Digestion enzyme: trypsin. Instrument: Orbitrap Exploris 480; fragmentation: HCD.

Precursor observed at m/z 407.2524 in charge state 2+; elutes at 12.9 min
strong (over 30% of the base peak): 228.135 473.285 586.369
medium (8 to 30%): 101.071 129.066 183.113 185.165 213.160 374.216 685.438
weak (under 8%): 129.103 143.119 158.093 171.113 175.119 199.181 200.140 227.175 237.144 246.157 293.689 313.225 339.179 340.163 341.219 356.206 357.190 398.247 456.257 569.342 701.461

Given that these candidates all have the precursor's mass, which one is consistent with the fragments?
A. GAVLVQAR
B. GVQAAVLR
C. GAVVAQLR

GAVLVQAR, choice A.

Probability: 99%
Ions assigned:
101.071	a2
129.066	b2
143.119	internal AV-28
158.093	y1-17
171.113	internal AV
175.119	y1
185.165	internal VL-28
200.140	a3
213.160	internal VL
228.135	b3
237.144	y4(2+)
246.157	y2
293.689	y5(2+)
313.225	a4
341.219	b4
356.206	y3-18
357.190	y3-17
374.216	y3
398.247	precursor-18(2+)
456.257	y4-17
473.285	y4
569.342	y5-17
586.369	y5
685.438	y6